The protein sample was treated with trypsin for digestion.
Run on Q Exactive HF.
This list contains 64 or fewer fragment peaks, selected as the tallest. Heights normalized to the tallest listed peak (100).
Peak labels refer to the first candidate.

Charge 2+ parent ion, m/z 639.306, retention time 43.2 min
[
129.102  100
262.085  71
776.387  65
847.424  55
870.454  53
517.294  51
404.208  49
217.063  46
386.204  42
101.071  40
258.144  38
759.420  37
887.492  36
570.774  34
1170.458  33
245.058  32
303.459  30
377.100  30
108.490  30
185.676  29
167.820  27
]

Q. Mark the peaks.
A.
101.07 immonium Q
129.10 y1-H2O
245.06 b2-NH3
258.14 y2-H2O
262.09 b2
386.20 y3-H2O
404.21 y3
517.29 y4
759.42 y6
870.45 y7-NH3
887.49 y7

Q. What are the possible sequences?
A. M[Oxidation]NEQELIQEK
Confidence: 99%

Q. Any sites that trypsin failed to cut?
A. No missed sites.

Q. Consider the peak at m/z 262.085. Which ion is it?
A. The ion at m/z 262.085 is b2, corresponding to the first 2 residues (MN), charge 1+.

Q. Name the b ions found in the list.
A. b2.

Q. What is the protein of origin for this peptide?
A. GTPase HflX (hflX, A0ABN3Z9Y5), residues 1 to 10.